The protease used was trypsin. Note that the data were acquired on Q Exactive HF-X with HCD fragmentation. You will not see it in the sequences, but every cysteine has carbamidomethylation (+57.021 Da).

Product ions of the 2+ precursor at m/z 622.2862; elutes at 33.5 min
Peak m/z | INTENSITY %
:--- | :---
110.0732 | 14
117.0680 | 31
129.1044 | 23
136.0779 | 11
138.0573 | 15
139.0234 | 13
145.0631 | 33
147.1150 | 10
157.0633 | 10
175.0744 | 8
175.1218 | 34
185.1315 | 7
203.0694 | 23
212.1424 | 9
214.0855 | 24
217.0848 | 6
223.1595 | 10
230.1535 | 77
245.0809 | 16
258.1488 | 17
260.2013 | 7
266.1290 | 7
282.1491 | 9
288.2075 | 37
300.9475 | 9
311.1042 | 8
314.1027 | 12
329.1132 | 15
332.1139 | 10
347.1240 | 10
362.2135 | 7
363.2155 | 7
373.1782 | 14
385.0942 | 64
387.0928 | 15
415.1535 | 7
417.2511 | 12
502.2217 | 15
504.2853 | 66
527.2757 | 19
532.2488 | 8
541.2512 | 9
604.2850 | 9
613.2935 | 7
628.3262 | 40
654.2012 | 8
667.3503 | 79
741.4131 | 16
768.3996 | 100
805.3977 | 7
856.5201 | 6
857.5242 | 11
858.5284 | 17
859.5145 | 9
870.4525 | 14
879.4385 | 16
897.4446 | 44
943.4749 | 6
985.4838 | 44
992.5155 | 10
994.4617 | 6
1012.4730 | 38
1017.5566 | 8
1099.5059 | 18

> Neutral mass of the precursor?
1242.558 Da, i.e. (m/z − 1.00728) × 2.

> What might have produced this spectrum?
GSSDETYSELR
Assignment confidence: 0.99

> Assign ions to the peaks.
- 117.0680: a2
- 136.0779: Y immonium
- 145.0631: b2
- 157.0633: int SS-H2O
- 175.0744: int SS
- 175.1218: y1
- 203.0694: int SD
- 214.0855: b3-H2O
- 217.0848: int SE
- 245.0809: int DE
- 288.2075: y2
- 314.1027: int SDE-H2O
- 329.1132: b4-H2O
- 332.1139: int SDE
- 347.1240: b4
- 417.2511: y3
- 504.2853: y4
- 541.2512: y9-H2O 2+
- 667.3503: y5
- 768.3996: y6
- 879.4385: y7-H2O
- 897.4446: y7
- 994.4617: y8-H2O
- 1012.4730: y8
- 1099.5059: y9

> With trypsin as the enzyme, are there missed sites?
Missed cleavages: none.

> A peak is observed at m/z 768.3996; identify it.
The peak at m/z 768.3996 is the ion y6, which here means the last 6 residues (TYSELR), charge 1+.